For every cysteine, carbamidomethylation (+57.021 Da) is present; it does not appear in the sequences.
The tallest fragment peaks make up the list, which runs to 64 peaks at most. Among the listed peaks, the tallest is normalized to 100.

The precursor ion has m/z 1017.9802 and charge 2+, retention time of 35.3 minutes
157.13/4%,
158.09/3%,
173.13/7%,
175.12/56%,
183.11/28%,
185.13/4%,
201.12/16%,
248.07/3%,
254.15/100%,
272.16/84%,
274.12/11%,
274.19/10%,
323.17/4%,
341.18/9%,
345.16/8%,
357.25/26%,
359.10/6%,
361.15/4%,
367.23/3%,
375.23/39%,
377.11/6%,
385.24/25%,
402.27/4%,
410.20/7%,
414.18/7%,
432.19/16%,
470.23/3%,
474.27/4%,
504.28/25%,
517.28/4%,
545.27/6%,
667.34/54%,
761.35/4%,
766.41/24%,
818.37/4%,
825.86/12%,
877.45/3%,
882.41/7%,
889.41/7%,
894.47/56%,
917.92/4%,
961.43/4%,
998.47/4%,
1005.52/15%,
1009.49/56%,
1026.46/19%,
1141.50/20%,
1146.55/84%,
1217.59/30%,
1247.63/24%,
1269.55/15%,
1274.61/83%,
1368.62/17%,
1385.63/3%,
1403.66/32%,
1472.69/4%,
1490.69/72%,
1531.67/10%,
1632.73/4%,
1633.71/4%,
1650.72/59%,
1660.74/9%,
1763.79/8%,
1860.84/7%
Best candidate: LSALCSEGAHDQVYETVR, almost certain, 99%
PTMs: only the fixed ones | Molecular formula: C85H135N25O31S | Monoisotopic mass: 2033.9477 Da | Intensity explained: 94% | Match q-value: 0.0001 | Protein match: Fatty acid metabolism regulator protein (fadR, P0A8V8) | Protein positions: 196-213 | Species: Escherichia coli | Observed mass: 2033.946 Da | Order not fixed by the main ion series: none
Peaks accounted for:
157.13/4% [int AL-28],
158.09/3% [y(1)-17],
173.13/7% [a(2)],
175.12/56% [y(1)],
183.11/28% [b(2)-18],
185.13/4% [int AL],
201.12/16% [b(2)],
248.07/3% [int CS],
254.15/100% [b(3)-18],
272.16/84% [b(3)],
274.12/11% [int LC],
274.19/10% [y(2)],
323.17/4% [n/a],
341.18/9% [n/a],
345.16/8% [int ALC],
357.25/26% [a(4)],
359.10/6% [int CSE-18],
361.15/4% [int LCS],
367.23/3% [b(4)-18],
375.23/39% [y(3)],
377.11/6% [int CSE],
385.24/25% [b(4)],
402.27/4% [n/a],
410.20/7% [n/a],
414.18/7% [n/a],
432.19/16% [int SALC],
470.23/3% [n/a],
474.27/4% [n/a],
504.28/25% [y(4)],
517.28/4% [a(5)],
545.27/6% [b(5)],
667.34/54% [y(5)],
761.35/4% [b(7)],
766.41/24% [y(6)],
818.37/4% [b(8)],
825.86/12% [y(14)(2+)],
877.45/3% [y(7)-17],
882.41/7% [y(15)(2+)],
889.41/7% [b(9)],
894.47/56% [y(7)],
917.92/4% [y(16)(2+)],
961.43/4% [y(17)(2+)],
998.47/4% [a(10)],
1005.52/15% [n/a],
1009.49/56% [y(8)],
1026.46/19% [b(10)],
1141.50/20% [b(11)],
1146.55/84% [y(9)],
1217.59/30% [y(10)],
1247.63/24% [n/a],
1269.55/15% [b(12)],
1274.61/83% [y(11)],
1368.62/17% [b(13)],
1385.63/3% [y(12)-18],
1403.66/32% [y(12)],
1472.69/4% [y(13)-18],
1490.69/72% [y(13)],
1531.67/10% [b(14)],
1632.73/4% [a(15)],
1633.71/4% [n/a],
1650.72/59% [y(14)],
1660.74/9% [b(15)],
1763.79/8% [y(15)],
1860.84/7% [b(17)]

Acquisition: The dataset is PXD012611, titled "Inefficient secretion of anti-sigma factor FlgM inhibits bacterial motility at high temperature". Species: Escherichia coli. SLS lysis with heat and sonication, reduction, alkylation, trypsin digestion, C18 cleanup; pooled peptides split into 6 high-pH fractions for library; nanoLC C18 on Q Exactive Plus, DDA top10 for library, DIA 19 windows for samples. Sample conditions: run type: fraction series; material: cells; pool: peptides of all growth temperatures (37°C and 42°C); extract: high pH reversed-phase peptide fraction. The protease used was trypsin.